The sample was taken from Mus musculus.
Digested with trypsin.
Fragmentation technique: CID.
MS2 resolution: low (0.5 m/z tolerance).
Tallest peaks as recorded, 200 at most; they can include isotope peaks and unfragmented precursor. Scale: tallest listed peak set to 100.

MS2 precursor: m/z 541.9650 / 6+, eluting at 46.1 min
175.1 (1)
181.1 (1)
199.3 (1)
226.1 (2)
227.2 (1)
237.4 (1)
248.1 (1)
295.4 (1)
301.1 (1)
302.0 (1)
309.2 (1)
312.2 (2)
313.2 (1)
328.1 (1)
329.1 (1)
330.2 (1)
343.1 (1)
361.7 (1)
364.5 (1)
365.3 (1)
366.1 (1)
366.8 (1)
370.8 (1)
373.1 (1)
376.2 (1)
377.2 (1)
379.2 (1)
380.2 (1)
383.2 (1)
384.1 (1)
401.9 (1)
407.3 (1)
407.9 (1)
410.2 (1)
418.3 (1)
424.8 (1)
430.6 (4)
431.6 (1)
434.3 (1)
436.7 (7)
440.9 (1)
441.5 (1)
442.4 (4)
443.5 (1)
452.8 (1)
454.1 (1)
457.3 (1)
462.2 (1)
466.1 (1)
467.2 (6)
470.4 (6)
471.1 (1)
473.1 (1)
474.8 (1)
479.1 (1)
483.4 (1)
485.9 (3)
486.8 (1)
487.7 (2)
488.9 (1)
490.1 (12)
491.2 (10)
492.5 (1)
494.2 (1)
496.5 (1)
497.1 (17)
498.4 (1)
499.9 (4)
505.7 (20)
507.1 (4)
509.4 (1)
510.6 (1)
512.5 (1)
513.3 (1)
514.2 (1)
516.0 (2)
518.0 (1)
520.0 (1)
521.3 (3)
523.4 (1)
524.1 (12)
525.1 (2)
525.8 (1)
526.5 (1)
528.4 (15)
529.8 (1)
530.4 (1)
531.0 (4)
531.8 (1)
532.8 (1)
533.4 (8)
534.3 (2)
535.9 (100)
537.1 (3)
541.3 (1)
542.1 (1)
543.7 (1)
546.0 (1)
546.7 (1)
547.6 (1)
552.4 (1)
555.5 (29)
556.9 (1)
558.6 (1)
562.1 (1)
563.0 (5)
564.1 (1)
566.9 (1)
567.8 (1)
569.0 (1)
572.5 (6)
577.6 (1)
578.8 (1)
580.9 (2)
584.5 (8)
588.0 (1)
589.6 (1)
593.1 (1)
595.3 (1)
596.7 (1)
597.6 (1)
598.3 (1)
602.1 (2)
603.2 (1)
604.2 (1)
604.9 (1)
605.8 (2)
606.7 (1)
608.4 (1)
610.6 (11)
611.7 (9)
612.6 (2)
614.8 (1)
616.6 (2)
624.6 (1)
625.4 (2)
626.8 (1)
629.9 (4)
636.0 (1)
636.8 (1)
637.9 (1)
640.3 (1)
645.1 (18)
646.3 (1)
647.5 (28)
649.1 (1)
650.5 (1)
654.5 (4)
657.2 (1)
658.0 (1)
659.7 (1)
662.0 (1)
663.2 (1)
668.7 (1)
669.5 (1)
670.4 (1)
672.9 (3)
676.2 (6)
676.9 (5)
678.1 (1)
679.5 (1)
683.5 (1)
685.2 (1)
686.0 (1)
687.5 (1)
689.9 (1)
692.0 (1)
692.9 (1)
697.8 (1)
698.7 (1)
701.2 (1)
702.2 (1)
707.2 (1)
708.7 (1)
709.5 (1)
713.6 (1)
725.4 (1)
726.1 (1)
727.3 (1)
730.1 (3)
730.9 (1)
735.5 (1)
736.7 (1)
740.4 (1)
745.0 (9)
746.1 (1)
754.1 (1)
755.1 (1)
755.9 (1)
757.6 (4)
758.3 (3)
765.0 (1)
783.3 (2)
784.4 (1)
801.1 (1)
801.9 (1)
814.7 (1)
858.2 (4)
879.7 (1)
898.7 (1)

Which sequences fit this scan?
- [TMT6plex]-VLVLEDRAPEHIIPQPTQTDRAPEHR	0.99

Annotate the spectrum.
y9 2+ (555.5), b15 3+ (647.5), y13-H2O 3+ (505.7), b11 2+ (745.0), b4 (654.5), b2 (442.4), b13 2+ (858.2), y4-NH3 (521.3), y2 (312.2), b2 M+1 (443.5)

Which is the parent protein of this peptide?
Microtubule-associated protein 1A (Map1a, Q9QYR6), residues 1479 to 1504.

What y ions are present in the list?
y2 and y9.

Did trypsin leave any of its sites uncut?
2; cleavage was missed after R7 and R21.